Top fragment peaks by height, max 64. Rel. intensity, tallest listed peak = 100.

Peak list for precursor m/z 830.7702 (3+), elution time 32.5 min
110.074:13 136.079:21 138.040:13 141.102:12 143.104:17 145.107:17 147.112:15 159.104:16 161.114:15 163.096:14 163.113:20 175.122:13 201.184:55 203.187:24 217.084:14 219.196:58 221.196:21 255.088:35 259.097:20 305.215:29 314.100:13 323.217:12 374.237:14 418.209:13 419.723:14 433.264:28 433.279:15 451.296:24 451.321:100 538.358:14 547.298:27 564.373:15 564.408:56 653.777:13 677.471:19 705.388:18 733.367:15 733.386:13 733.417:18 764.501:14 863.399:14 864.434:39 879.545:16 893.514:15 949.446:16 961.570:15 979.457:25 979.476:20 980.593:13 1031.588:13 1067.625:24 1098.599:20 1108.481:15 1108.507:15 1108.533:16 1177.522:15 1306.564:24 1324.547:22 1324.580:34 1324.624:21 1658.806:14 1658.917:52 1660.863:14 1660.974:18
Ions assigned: y1 +K[+304.2054] = 451.321 | y2 +L = 564.408 | y5 +DSI = 879.545 | y6 +T = 980.593 | y7 +S = 1067.625 | b1 +[+304.2054]-Q = 433.264 | b3 +NW = 733.386 | b4 +M = 864.434 | b5 +D = 979.457 | b6 +E = 1108.507 | b8 +SE = 1324.580 | b7-H2O = 1177.522 | b8-H2O = 1306.564 | a3 = 705.388 | tag ion = 305.215
Ranking: {"[+304.2054]-QNWMDESEVSTDSILK[+304.2054]": "99%"}
Modified residues: an iTRAQ 8-plex tag on the N-terminus and an iTRAQ 8-plex tag on K16
Molecular formula: C93[13C]14H172N26[15N]2O37S
Monoisotopic mass: 2489.2569 Da
Precursor error: +12.8 ppm
Observed mass: 2489.289 Da
Order taken from the database: N2-W3, S7-E8, D12-I14

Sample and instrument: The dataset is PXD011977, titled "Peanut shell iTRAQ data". Organism of origin: Arachis hypogaea. Sample details: run type: fraction series; material: shell; extract: high-pH reversed-phase peptide fraction; itraq channels: mixed treatment conditions. Protein cleavage by trypsin. The spectra were recorded on TripleTOF 5600.